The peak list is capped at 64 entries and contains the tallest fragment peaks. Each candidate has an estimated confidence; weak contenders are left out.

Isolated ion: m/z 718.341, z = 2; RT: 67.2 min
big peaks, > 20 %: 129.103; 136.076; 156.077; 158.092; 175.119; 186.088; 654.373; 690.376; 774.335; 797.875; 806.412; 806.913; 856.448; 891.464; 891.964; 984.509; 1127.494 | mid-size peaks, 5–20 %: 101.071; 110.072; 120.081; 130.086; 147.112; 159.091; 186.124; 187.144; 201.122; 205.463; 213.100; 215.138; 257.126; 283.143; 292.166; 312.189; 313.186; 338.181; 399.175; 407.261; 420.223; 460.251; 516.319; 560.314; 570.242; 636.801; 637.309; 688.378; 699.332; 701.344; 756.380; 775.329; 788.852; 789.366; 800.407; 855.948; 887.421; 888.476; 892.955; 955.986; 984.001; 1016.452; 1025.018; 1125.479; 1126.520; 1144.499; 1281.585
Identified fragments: 156.077 y(1)+ +H, 213.100 y(2)+ +G, 399.175 y(3)+ +W, 570.242 y(5)+ +GN, 774.335 y(7)+ +GF, 887.421 y(8)+ +I, 1016.452 y(9)+ +E, 1144.499 y(10)+ +Q, 636.801 y(11)++ +K, 292.166 b(2)+ +YK, 420.223 b(3)+ +Q, 1126.520 y(10)-H2O+, 1127.494 y(10)-NH3+, 101.071 imm. Q, 110.072 imm. H, 120.081 imm. F, 136.076 imm. Y, 159.091 imm. W
Suggested sequence: YKQEIGFGNWGH
Est. probability: 0.99
Cleavages seen: 9 of 11
From protein: Mid1-interacting protein 1 (MID1IP1, Q9NPA3)
Organism: Homo sapiens
Order not shown by the fragments: G6-F7, G8-N9

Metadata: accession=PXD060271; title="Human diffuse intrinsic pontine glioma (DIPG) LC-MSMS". The sample under study is from Homo sapiens. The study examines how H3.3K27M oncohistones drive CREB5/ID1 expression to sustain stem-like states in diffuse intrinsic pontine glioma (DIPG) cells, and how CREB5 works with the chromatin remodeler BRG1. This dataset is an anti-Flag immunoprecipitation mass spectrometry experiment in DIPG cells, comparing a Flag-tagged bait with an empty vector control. Digest: trypsin. Acquisition: HCD on Q Exactive HF.